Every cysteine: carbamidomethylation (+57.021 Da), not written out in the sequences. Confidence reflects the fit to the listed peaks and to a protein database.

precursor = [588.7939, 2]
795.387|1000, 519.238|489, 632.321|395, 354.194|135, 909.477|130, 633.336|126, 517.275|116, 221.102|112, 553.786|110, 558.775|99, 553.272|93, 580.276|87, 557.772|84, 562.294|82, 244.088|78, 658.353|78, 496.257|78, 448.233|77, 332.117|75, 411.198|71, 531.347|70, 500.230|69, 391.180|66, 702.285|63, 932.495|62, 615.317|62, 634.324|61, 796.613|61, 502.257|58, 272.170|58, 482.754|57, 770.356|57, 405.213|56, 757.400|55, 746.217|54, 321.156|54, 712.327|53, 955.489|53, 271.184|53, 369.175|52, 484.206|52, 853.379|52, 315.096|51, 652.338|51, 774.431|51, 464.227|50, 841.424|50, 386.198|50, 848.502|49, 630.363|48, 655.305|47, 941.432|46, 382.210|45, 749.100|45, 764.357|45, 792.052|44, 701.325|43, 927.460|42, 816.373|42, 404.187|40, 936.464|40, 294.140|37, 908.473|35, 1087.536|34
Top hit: ANT[Dehydrated]LYIDQEK (probable, 90%)
Elemental formula: C52H81N13O18
Error: -7.6 ppm
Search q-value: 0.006
From protein: Tektin-3 (Tekt3, Q6X6Z7)
Protein's organism: Mus musculus
Precursor neutral mass: 1175.573 Da
Residues the ladder does not order: D7-K10
Peak annotations:
795.387|1000 y6, 519.238|489 y4, 632.321|395 y5, 354.194|135 ?, 909.477|130 ?, 633.336|126 ?, 517.275|116 ?, 221.102|112 ?, 553.786|110 ?, 558.775|99 ?, 553.272|93 y9^2+, 580.276|87 prec-NH3^2+, 557.772|84 ?, 562.294|82 ?, 244.088|78 ?, 658.353|78 b6, 496.257|78 y8^2+, 448.233|77 ?, 332.117|75 ?, 411.198|71 ?, 531.347|70 ?, 500.230|69 ?, 391.180|66 ?, 702.285|63 ?, 932.495|62 ?, 615.317|62 ?, 634.324|61 ?, 796.613|61 ?, 502.257|58 ?, 272.170|58 ?, 482.754|57 ?, 770.356|57 ?, 405.213|56 ?, 757.400|55 ?, 746.217|54 ?, 321.156|54 ?, 712.327|53 ?, 955.489|53 ?, 271.184|53 ?, 369.175|52 ?, 484.206|52 ?, 853.379|52 ?, 315.096|51 ?, 652.338|51 ?, 774.431|51 ?, 464.227|50 ?, 841.424|50 ?, 386.198|50 y3-H2O, 848.502|49 ?, 630.363|48 a6, 655.305|47 ?, 941.432|46 ?, 382.210|45 b4, 749.100|45 ?, 764.357|45 ?, 792.052|44 ?, 701.325|43 ?, 927.460|42 ?, 816.373|42 ?, 404.187|40 ?, 936.464|40 ?, 294.140|37 ?, 908.473|35 y7, 1087.536|34 y9-H2O

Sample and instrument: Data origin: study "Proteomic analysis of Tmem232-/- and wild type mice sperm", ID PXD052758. The sample analysed here came from Mus musculus. Sample details: material: sperm from caudal epididymis; time: 8 weeks old; multiplexed genotypes: Tmem232 knockout and wild type. The digest was prepared with trypsin. Measured on timsTOF Pro. Multiply charged fragments may be listed at their singly charged m/z, since the data were charge-deconvoluted.